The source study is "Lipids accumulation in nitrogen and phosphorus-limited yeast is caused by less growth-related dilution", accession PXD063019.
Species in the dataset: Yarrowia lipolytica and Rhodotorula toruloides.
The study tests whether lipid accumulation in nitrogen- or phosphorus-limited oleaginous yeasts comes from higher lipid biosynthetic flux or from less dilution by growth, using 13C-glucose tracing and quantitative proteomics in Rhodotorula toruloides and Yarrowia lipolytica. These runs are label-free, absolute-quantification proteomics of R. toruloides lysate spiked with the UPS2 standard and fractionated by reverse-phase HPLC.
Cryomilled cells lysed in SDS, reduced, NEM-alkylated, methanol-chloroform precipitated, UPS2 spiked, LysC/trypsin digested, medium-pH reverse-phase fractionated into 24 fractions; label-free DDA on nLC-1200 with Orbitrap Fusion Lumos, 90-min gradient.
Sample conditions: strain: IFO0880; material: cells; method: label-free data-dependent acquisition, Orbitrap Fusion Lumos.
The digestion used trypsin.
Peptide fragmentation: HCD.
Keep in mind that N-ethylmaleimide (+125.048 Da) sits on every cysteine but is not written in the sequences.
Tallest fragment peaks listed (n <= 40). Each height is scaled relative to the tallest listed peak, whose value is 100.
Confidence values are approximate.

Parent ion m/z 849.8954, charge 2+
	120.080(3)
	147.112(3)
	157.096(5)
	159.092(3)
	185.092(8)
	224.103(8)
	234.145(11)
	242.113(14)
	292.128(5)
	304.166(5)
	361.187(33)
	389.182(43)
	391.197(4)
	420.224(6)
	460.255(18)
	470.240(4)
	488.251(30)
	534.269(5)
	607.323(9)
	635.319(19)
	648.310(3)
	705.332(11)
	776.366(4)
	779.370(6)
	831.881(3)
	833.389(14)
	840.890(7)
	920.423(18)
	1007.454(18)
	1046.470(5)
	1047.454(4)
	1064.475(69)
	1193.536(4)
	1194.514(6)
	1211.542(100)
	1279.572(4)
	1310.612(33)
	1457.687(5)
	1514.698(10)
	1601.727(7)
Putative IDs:
- PSGFVFGSSGAGNNWSK, probability 99%
Calculated mass: 1697.7798 Da
Error: -2.1 ppm
Intensity explained: 99%
Observed mass: 1697.776 Da
Order not fixed by the main ion series: none
Assignments: immonium F 120.080; y1 147.112; a2 157.096; immonium W 159.092; b2 185.092; b3-H2O 224.103; y2 234.145; b3 242.113; int(SGF) 292.128; int(GFV) 304.166; a4 361.187; b4 389.182; int(SGFV) 391.197; y3 420.224; a5 460.255; b5-H2O 470.240; b5 488.251; y4 534.269; a6 607.323; b6 635.319; y5 648.310; y6 705.332; y7 776.366; b8 779.370; y8 833.389; parent-H2O++ 840.890; y9 920.423; y10 1007.454; y11-H2O 1046.470; y11-NH3 1047.454; y11 1064.475; y12-H2O 1193.536; y12-NH3 1194.514; y12 1211.542; b14 1279.572; y13 1310.612; y14 1457.687; y15 1514.698; y16 1601.727